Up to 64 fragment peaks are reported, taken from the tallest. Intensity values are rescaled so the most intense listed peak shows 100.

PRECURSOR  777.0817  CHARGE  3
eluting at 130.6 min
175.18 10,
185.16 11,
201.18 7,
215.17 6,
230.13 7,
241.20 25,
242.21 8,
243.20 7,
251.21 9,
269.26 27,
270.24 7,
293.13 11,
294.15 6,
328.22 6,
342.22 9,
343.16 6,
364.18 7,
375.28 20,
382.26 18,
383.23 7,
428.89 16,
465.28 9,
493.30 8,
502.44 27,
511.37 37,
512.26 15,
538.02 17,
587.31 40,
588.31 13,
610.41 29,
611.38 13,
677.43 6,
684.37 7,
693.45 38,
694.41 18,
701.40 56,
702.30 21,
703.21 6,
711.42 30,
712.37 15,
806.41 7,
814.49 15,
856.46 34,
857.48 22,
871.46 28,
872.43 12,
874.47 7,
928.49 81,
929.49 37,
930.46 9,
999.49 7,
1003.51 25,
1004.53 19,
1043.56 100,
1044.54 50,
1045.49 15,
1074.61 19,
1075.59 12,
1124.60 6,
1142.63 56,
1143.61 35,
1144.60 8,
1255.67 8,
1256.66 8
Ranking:
  (ac)-LLLEVTYEAIVDGGINPDSLR 45%
  something else 55%
Measured neutral mass: 2328.223 Da
Peak annotations:
mz,ion
175.18,y1
241.20,a2
251.21,b2-18
269.26,b2
375.28,y3
382.26,b3
493.30,b4-18
502.44,b8^2
511.37,b4
512.26,b4 M+1
538.02,b9^2
587.31,y5
588.31,y5 M+1
610.41,b5
611.38,b5 M+1
684.37,y6-17
693.45,b6-18
694.41,b6-18 M+1
701.40,y6
702.30,y6 M+1
711.42,b6
712.37,b6 M+1
814.49,y7
856.46,b7-18
857.48,b7-18 M+1
871.46,y8
872.43,y8 M+1
874.47,b7
928.49,y9
929.49,y9 M+1
1003.51,b8
1004.53,b8 M+1
1043.56,y10
1044.54,y10 M+1
1074.61,b9
1075.59,b9 M+1
1124.60,y11-18
1142.63,y11
1143.61,y11 M+1
1255.67,y12

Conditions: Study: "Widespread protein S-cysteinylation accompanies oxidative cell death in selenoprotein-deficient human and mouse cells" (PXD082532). The study's record names Homo sapiens and Mus musculus. In situ TCA precipitation, lysis with NEM thiol blocking, acetone re-precipitation, in-gel trypsin digestion; C18 nanoLC 130-min gradient, Orbitrap Fusion Lumos with FAIMS (-40/-55/-70 V), DDA with HCD and ion-trap MS2. The peptides result from digestion with trypsin. Precursors were fragmented using HCD; instrument: Orbitrap Fusion Lumos. MS2 resolution: low (0.5 m/z tolerance).